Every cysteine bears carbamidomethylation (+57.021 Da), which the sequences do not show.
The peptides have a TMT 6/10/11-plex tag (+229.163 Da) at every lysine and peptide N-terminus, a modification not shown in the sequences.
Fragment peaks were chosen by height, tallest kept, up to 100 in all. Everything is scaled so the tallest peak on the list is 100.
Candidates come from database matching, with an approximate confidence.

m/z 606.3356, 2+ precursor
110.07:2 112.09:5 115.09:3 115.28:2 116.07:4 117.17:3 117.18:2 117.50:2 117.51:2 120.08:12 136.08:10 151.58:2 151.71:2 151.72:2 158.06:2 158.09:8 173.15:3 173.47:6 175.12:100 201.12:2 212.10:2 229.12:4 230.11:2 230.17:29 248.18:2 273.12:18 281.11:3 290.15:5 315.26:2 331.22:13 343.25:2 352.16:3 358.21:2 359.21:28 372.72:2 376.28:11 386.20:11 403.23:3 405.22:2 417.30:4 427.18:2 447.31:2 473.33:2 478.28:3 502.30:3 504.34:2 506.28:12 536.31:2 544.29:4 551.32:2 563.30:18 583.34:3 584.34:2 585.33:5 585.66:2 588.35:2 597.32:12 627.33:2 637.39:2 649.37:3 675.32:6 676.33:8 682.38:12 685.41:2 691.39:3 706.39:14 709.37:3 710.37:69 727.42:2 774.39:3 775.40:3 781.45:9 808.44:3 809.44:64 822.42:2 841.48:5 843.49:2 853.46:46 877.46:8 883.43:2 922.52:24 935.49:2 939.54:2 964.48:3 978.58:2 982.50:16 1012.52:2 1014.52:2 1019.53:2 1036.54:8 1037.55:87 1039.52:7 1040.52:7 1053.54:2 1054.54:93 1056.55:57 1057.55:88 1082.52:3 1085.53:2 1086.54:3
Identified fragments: {"y1": 175.12, "y2": 290.15, "y3": 403.23, "y4": 502.30, "y5": 649.37, "y6": 706.39, "y7": 853.46, "b1": 359.21, "b2": 506.28, "b3": 563.30, "b4": 710.37, "b5": 809.44, "b6": 922.52, "b7": 1037.55, "y1-NH3": 158.09, "y2-NH3": 273.12, "y3-NH3": 386.20, "a1": 331.22, "a2": 478.28, "a4": 682.38, "a5": 781.45, "precursor-H2O++": 597.32, "int LD-CO": 201.12, "int LD": 229.12, "imm. R-NH3": 112.09, "imm. F": 120.08, "tag ion": 230.17}
Peptide call: EFGFVLDR [99%]
Molecular formula: C54[13C]4H87N12[15N]O15
Error: +1.4 ppm
Protein match: 5-oxoprolinase (CHLRE_07g325748v5, A0A2K3DJF9)
Location: 674-681
Protein's organism: Chlamydomonas reinhardtii
Neutral mass: 1210.657 Da
Stretches of unproven order: none

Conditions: organism=Chlamydomonas reinhardtii. Conditions of this sample: material: extracellular vesicles from culture medium. The digesting enzyme was trypsin. Spectra were acquired by HCD fragmentation; the instrument was Orbitrap Fusion.